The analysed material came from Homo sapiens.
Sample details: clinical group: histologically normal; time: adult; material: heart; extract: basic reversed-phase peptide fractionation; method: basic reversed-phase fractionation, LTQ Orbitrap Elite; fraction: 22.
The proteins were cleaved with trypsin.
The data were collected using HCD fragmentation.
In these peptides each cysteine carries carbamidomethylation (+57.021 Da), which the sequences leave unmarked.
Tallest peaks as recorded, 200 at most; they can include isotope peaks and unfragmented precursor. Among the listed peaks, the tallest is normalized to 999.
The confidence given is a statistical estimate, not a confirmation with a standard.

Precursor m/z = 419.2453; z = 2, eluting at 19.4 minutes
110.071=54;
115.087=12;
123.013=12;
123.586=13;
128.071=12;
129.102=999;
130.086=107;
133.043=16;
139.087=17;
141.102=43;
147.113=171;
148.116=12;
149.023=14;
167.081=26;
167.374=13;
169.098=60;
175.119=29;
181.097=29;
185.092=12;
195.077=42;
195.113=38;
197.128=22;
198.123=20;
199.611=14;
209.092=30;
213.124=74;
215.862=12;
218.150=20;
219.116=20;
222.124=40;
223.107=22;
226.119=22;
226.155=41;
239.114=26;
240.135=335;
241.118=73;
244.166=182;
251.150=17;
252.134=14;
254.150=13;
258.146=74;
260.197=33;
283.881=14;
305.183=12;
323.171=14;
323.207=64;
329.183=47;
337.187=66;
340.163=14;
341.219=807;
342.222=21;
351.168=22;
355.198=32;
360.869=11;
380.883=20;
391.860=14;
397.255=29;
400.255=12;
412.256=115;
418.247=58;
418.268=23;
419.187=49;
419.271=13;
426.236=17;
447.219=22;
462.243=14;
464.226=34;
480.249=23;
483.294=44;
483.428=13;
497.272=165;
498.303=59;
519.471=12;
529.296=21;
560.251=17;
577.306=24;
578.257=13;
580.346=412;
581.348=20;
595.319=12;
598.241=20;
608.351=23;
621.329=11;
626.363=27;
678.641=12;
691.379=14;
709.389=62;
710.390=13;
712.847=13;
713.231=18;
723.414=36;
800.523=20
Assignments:
m/z 147.113: y1
m/z 244.166: y2
m/z 341.219: y3
m/z 412.256: y4
m/z 483.294: y5
m/z 580.346: y6
m/z 709.389: y7
m/z 258.146: b2
m/z 355.198: b3
m/z 426.236: b4
m/z 497.272: b5
m/z 691.379: b7
m/z 129.102: y1-H2O
m/z 130.086: y1-NH3
m/z 226.155: y2-H2O
m/z 323.207: y3-H2O
m/z 240.135: b2-H2O
m/z 241.118: b2-NH3
m/z 337.187: b3-H2O
m/z 480.249: b5-NH3
m/z 141.102: int(PA-CO)
m/z 169.098: int(PA)
m/z 195.113: int(PP)
m/z 148.116: y1 isotope
m/z 342.222: y3 isotope
m/z 581.348: y6 isotope
m/z 710.390: y7 isotope
Candidate: KEPAAPPK
ID confidence: 99%
Modified residues: none | Cleavages seen: 7 of 7 | Source protein: Titin (TTN, Q8WZ42) | Position in protein: 10263-10270 | Observed mass: 836.476 Da